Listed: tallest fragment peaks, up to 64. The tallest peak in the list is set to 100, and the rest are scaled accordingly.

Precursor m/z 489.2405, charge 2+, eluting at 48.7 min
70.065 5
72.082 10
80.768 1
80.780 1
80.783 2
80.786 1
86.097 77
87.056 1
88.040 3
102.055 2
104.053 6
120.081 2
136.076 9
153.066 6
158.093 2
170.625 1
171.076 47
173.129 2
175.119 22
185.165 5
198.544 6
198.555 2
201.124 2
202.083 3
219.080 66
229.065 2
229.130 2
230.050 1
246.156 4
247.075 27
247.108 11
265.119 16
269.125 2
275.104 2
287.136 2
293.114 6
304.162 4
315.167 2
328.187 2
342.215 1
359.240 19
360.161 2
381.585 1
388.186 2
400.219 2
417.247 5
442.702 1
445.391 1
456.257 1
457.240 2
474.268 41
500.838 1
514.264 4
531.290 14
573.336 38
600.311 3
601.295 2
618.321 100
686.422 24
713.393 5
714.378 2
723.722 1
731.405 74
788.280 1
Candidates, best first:
* DMLSNLER, 99%
Mods: none
Monoisotopic mass: 976.4648 Da
Matched intensity: 61%
Bond coverage: 6 of 7
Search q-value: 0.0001
Protein's organism: Schistosoma mansoni
Stretches of unproven order: D1-M2
Marked peaks:
* 175.119 = y1
* 304.162 = y2
* 417.247 = y3
* 531.290 = y4
* 618.321 = y5
* 731.405 = y6
* 247.075 = b2
* 360.161 = b3
* 158.093 = y1-NH3
* 287.136 = y2-NH3
* 400.219 = y3-NH3
* 514.264 = y4-NH3
* 600.311 = y5-H2O
* 601.295 = y5-NH3
* 713.393 = y6-H2O
* 714.378 = y6-NH3
* 229.065 = b2-H2O
* 88.040 = a1
* 219.080 = a2
* 173.129 = internal-LS-CO
* 201.124 = internal-LS
* 202.083 = internal-SN
* 315.167 = internal-LSN
* 86.097 = imm. L/I
* 87.056 = imm. N
* 102.055 = imm. E
* 104.053 = imm. M
Looks chimeric with: EYLVDLAR (2+), giving y2 246.156, b2 293.114, y3 359.240, y4 474.268, y5 573.336, y6 686.422

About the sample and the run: In terms of species, the sample is from Schistosoma mansoni. Recorded for this sample: material: esophageal fragment; time: adult, 45 days after mouse infection. The digest was prepared with trypsin.